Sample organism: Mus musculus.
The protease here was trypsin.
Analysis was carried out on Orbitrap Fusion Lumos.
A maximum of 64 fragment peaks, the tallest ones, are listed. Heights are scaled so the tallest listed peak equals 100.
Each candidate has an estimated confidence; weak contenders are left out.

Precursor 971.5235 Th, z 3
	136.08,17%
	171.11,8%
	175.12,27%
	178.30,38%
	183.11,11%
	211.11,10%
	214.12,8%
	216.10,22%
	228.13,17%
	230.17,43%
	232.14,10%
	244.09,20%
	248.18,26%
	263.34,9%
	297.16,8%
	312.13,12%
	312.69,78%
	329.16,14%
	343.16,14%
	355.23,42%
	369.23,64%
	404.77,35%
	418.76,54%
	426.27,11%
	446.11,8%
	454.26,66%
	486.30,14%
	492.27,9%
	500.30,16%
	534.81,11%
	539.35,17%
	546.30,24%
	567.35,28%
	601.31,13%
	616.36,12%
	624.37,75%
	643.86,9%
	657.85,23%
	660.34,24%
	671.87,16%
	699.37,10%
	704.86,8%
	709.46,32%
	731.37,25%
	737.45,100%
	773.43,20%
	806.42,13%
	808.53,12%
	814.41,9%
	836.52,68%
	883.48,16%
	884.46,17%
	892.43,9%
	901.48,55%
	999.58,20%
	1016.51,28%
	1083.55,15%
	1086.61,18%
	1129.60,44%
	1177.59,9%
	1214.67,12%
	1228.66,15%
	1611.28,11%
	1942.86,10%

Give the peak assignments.
y1 175.12
y2 232.14
y5 546.30
y6 660.34
y7 773.43
y8 901.48
y9 1016.51
y10 1129.60
y11 1228.66
b2 454.26
b3 567.35
b4 624.37
b4++ 312.69
b5 737.45
b5++ 369.23
b6 836.52
b6++ 418.76
b7 999.58
b7++ 500.30
b8 1086.61
b9 1214.67
b10++ 671.87
y3-NH3 329.16
y8-H2O 883.48
y8-NH3 884.46
b8-H2O++ 534.81
a2 426.27
a3 539.35
a5 709.46
a6 808.53
int(IG) 171.11
int(VN) 214.12
int(SQ) 216.10
int(QV) 228.13
int(NE) 244.09
int(VNE) 343.16
imm. Y 136.08
tag ion 230.17

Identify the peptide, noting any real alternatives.
[TMT6plex]-SHIGLVYSQQVNEVLDQLNSLNGR
Reliability: 99%

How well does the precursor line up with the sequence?
Theoretical m/z = 971.5191, thus error = +4.5 ppm.

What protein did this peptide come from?
MAP kinase-activating death domain protein (Madd, Q80U28), residues 1399 to 1422.

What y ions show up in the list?
y1, y2, y5, y6, y7, y8, y9, y10 and y11.